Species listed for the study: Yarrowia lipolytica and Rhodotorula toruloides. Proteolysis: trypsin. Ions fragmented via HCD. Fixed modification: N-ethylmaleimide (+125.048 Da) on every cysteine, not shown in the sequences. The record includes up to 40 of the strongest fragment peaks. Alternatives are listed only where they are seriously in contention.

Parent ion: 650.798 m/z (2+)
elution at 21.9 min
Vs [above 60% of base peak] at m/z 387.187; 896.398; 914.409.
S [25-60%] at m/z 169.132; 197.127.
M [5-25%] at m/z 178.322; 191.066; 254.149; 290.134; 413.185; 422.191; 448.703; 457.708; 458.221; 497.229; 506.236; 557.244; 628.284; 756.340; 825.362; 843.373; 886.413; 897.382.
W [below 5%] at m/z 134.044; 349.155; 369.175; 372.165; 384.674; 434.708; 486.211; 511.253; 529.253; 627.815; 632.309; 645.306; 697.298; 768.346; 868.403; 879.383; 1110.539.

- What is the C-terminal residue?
  Aspartate, symbol D.

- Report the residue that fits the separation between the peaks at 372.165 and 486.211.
  The spacing of 114.046 matches asparagine (N), whose residue mass is 114.043.

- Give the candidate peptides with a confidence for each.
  {"AYHNAAQSAPVGD": "99%"}

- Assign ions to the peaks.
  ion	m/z
y1	134.044
y2	191.066
y3	290.134
y4	387.187
y5	458.221
b3	372.165
b4	486.211
b5	557.244
b6	628.284
b7	756.340
b8	843.373
b8++	422.191
b9	914.409
b9++	457.708
b10++	506.236
b11	1110.539
y4-H2O	369.175
b8-H2O	825.362
b8-H2O++	413.185
b9-H2O	896.398
b9-NH3	897.382
b9-H2O++	448.703
b10-H2O++	497.229
a5	529.253
a9	886.413
internal PV-CO	169.132
internal PV	197.127
internal PVG	254.149

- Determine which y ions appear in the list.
  y1, y2, y3, y4 and y5.

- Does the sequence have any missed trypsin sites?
  Missed sites: 0.

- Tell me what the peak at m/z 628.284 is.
  m/z 628.284 is due to b6, that is, the first 6 residues (AYHNAA), charge 1+.

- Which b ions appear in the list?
  b3, b4, b5, b6, b7, b8, b9, b10 and b11.